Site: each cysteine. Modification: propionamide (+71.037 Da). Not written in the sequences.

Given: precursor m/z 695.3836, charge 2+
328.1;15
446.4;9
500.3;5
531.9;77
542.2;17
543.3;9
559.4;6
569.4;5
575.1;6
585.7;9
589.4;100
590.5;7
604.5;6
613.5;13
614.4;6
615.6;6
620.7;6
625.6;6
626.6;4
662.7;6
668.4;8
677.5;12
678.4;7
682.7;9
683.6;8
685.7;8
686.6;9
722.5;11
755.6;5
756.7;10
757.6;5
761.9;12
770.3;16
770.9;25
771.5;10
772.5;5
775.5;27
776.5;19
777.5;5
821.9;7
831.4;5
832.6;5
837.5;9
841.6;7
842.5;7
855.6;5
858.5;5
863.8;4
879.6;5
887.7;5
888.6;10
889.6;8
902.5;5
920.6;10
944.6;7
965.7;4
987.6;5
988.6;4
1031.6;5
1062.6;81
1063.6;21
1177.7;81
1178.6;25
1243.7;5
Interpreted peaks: y4 at 446.4; y5 at 559.4; y6 at 722.5; y7 at 837.5; y8 at 965.7; y9 at 1062.6; y9^2 at 531.9; y10 at 1177.7; y10^2 at 589.4; b3 at 328.1; b6 at 668.4; b7 at 831.4; b8 at 944.6; b9 at 1031.6; b11 at 1243.7; precursor-H2O^2 at 686.6; y9 M+1 at 1063.6; y10 M+1 at 1178.6
Best match: LVDPQDYLSVIK
Chance of being right: 99%
Mods: none | Calculated monoisotopic mass: 1388.7551 Da | Precursor error: -1.8 ppm | Explained intensity: 55% | Bonds covered: 9 of 11 | Precursor neutral mass: 1388.753 Da

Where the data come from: Sample conditions: run type: fraction series; organism: Methanosaeta and Candidatus Velamenicoccus archaeovorus (enrichment culture); material: cells; medium: methanogenic medium with limonene as carbon source; extract: 10 000 S pellet (10kS cells); fraction: gel slice 02. The sample was digested using trypsin. Peptides were fragmented with CID and the spectra were recorded on LTQ Orbitrap Velos. Expect fragment mass errors of up to 0.5 m/z.